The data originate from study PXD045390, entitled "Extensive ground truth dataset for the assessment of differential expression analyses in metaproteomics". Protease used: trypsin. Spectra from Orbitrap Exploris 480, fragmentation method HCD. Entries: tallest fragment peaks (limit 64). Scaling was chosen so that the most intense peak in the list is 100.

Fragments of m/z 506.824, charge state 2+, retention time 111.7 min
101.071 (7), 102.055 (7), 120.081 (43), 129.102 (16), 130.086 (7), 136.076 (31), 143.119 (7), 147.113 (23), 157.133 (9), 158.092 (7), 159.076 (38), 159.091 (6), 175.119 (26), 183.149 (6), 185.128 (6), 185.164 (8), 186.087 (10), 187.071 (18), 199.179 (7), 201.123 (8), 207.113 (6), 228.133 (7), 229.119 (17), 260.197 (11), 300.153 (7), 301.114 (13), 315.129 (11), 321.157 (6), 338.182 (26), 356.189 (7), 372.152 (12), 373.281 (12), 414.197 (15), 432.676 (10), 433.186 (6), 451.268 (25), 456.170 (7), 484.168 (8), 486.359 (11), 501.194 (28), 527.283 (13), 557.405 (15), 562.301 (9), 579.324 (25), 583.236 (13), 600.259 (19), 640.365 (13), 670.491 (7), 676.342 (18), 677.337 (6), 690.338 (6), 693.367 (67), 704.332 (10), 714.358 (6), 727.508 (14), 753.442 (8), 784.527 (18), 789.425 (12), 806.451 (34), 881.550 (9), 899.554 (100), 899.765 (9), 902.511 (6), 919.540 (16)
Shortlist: {"LN[Deamidated]GGLAILLK": "very strong, 99%"}
Chemical formula: C47H85N11O13; Matched intensity: 30%; Backbone bonds with an ion: 9 of 9; Neutral mass: 1011.633 Da; Order not shown by the fragments: none
Annotated peaks:
101.071 7 ?
102.055 7 ?
120.081 43 ?
129.102 16 y1-H2O
130.086 7 y1-NH3
136.076 31 ?
143.119 7 ?
147.113 23 y1
157.133 9 ?
158.092 7 ?
159.076 38 ?
159.091 6 ?
175.119 26 ?
183.149 6 ?
185.128 6 ?
185.164 8 ?
186.087 10 ?
187.071 18 ?
199.179 7 ?
201.123 8 a2
207.113 6 ?
228.133 7 int(GGL)
229.119 17 b2
260.197 11 y2
300.153 7 ?
301.114 13 ?
315.129 11 ?
321.157 6 ?
338.182 26 ?
356.189 7 ?
372.152 12 ?
373.281 12 y3
414.197 15 ?
432.676 10 ?
433.186 6 ?
451.268 25 ?
456.170 7 ?
484.168 8 ?
486.359 11 y4
501.194 28 ?
527.283 13 b6
557.405 15 y5
562.301 9 ?
579.324 25 ?
583.236 13 ?
600.259 19 ?
640.365 13 b7
670.491 7 y6
676.342 18 ?
677.337 6 ?
690.338 6 ?
693.367 67 ?
704.332 10 ?
714.358 6 ?
727.508 14 y7
753.442 8 b8
784.527 18 y8
789.425 12 ?
806.451 34 ?
881.550 9 ?
899.554 100 y9
899.765 9 ?
902.511 6 ?
919.540 16 ?